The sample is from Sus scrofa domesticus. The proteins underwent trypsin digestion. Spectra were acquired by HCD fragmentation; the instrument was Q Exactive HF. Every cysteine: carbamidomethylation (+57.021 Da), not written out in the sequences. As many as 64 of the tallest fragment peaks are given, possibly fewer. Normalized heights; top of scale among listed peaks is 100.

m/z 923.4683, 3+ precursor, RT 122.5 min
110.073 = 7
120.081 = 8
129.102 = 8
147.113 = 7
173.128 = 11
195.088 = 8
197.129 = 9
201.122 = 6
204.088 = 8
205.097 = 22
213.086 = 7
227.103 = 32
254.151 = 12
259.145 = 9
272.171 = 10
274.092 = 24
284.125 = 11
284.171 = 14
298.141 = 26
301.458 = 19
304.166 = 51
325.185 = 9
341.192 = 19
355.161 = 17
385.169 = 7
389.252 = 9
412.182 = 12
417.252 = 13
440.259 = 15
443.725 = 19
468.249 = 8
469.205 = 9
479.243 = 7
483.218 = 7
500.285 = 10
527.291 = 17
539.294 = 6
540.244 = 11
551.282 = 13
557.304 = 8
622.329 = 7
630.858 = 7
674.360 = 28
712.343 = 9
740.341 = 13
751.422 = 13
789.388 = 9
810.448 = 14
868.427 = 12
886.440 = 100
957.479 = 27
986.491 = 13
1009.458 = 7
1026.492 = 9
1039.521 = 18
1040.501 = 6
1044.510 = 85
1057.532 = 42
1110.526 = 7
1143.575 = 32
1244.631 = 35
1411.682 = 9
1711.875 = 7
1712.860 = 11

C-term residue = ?
It is lysine (K).

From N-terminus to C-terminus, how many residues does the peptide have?
Peptide length = 28 residues.

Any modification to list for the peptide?
No, none to report.

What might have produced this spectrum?
FGVLTGPEGQAPEAGLTVSAPDFSVGHK (prob. 99%)

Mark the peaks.
110.07 (imm H); 120.08 (imm F); 129.10 (y(1)-H2O); 147.11 (y(1)); 173.13 (internal TV-CO); 195.09 (internal GH); 201.12 (internal TV); 205.10 (b(2)); 213.09 (internal PD); 227.10 (internal PE); 284.13 (internal GPE); 284.17 (y(2)); 298.14 (internal APE); 304.17 (b(3)); 341.19 (y(3)); 355.16 (internal PEAG); 385.17 (internal TGPE); 389.25 (a(4)); 412.18 (internal PEGQ); 417.25 (b(4)); 440.26 (y(4)); 443.73 (y(8)²⁺); 479.24 (y(9)²⁺); 483.22 (internal PEGQA); 500.29 (b(5)-H2O); 527.29 (y(5)); 557.30 (b(6)-H2O); 674.36 (y(6)); 789.39 (y(7)); 868.43 (y(8)-H2O); 886.44 (y(8)); 957.48 (y(9)); 986.49 (b(10)); 1026.49 (y(10)-H2O); 1039.52 (b(11)-H2O); 1040.50 (b(11)-NH3); 1044.51 (y(10)); 1057.53 (b(11)); 1143.58 (y(11)); 1244.63 (y(12)); 1411.68 (b(15)); 1711.88 (y(17))

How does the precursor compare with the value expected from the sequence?
The theoretical m/z is 923.4678, which gives an error of +0.5 ppm.

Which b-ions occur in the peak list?
b2, b3, b4, b10, b11 and b15.

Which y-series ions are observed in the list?
y1, y2, y3, y4, y5, y6, y7, y8, y9, y10, y11, y12 and y17.